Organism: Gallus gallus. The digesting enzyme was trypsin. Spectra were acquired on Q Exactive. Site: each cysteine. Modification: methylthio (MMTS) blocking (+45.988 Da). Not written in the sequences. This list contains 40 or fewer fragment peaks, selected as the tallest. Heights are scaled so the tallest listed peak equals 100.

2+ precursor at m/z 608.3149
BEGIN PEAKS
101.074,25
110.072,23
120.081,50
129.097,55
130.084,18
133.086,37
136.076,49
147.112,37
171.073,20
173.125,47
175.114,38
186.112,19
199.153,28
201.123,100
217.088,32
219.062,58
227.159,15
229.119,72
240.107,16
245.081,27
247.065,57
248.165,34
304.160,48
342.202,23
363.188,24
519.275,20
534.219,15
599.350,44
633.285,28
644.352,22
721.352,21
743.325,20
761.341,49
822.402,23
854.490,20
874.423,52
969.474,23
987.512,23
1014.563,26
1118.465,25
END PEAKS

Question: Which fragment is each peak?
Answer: 304.160 = y2; 534.219 = y4; 633.285 = y5; 761.341 = y6; 874.423 = y7; 987.512 = y8; 229.119 = b2; 342.202 = b3; 743.325 = y6-H2O; 201.123 = a2

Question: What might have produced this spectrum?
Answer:
* DILLQVDDER, confident, 99%

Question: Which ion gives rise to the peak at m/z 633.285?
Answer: The signal at m/z 633.285 is annotated y5: the last 5 residues (VDDER), charge 1+.

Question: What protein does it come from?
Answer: Myosin-9 (MYH9, P14105), residues 1846 to 1855.

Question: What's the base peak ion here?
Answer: Peak m/z 201.123 -> a2: the first 2 residues (DI), charge 1+, minus CO.